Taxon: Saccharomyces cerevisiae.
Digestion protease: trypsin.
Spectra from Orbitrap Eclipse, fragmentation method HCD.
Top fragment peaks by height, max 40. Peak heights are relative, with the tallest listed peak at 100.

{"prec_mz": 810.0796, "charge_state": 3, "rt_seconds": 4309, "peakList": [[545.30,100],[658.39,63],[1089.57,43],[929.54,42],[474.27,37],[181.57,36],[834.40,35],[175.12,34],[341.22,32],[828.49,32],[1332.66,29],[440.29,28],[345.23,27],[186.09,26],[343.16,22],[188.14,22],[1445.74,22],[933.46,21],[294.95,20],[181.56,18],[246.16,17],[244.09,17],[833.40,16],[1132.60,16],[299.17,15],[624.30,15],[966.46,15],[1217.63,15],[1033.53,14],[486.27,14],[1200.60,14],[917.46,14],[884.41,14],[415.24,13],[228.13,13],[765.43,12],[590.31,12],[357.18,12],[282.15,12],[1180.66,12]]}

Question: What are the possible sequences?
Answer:
1. ANINDLNEVLDQC[Carbamidomethyl]TK[Acetyl]IAEK[Acetyl]R, probability 0.90

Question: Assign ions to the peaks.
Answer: 175.12 y1 +R; 345.23 y2 +K[Acetyl]; 474.27 y3 +E; 545.30 y4 +A; 658.39 y5 +I; 828.49 y6 +K[Acetyl]; 929.54 y7 +T; 1089.57 y8 +C[Carbamidomethyl]; 1217.63 y9 +Q; 1332.66 y10 +D; 1445.74 y11 +L; 186.09 b2 +AN; 299.17 b3 +I; 884.41 b8; 1200.60 y9-NH3; 282.15 b3-NH3; 624.30 b6-NH3; 966.46 b9-NH3; 933.46 b16-H2O^2; 228.13 int. NI; 244.09 int. NE; 343.16 int. IND; 357.18 int. LNE

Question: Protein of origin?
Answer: Exocyst complex component EXO84 (EXO84, P38261), residues 248 to 267.

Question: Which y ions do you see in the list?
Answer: y1, y2, y3, y4, y5, y6, y7, y8, y9, y10 and y11.